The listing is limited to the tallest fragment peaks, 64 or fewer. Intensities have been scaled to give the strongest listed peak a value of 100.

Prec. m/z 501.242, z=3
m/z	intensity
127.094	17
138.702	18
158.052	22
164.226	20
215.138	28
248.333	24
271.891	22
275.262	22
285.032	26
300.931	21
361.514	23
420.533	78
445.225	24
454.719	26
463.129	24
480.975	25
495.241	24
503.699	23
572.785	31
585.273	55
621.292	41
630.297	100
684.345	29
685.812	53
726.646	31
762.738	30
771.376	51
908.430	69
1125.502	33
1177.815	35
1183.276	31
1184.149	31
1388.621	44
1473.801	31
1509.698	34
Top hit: IEDHVHSVGHSER
Assignment confidence: 99%
Formula: C62H96N22O22
Bonds covered: 7 of 12
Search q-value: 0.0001
Source protein: Valine--tRNA ligase (valS, Q99TJ8)
Position in protein: 334-346
Protein's organism: Staphylococcus aureus
Observed mass: 1500.704 Da
Peaks accounted for:
630.297,y11(2+)
420.533,y11(3+)
908.430,y8
585.273,y5
685.812,y12-H2O(2+)
771.376,y7
1388.621,y12
621.292,y11-H2O(2+)
572.785,y10(2+)
684.345,y6
215.138,a2
454.719,y8(2+)
495.241,parent-H2O(3+)

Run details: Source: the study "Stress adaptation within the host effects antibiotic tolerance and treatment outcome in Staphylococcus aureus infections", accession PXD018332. Organism of origin: Staphylococcus aureus. Conditions of this sample: extract: insoluble protein fraction, trypsin digest. Proteins were subjected to digestion with trypsin. Recorded on Q Exactive.